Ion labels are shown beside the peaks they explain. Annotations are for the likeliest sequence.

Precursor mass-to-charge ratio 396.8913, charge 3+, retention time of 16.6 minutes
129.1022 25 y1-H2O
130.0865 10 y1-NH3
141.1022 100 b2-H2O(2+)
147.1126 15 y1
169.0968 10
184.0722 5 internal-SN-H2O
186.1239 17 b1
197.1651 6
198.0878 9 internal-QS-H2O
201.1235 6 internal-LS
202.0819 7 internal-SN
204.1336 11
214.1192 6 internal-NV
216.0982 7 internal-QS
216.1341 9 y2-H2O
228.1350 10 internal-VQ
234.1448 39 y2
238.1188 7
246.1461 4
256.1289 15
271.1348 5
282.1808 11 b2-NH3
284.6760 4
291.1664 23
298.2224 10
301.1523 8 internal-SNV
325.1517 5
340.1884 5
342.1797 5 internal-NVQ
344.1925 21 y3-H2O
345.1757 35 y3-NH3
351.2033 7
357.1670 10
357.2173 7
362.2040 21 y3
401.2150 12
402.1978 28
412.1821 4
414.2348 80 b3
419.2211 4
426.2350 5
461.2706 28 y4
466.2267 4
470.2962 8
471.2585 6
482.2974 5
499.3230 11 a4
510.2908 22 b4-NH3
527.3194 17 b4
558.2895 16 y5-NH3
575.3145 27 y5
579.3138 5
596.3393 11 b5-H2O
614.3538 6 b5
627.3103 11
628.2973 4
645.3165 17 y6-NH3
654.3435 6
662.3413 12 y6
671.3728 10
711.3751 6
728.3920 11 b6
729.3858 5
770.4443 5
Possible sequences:
1) (+57.02)-KLDLSNVQSK (0.60)
2) K(+57.02)LDLSNVQSK (0.15)
Precursor neutral mass: 1187.652 Da

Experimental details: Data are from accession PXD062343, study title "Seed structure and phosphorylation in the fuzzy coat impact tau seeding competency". The sample material stems from Homo sapiens. Sample details: treatment: GSK3 beta kinase. Enzyme: trypsin. Spectra were acquired by HCD fragmentation; the instrument was Orbitrap Exploris 480.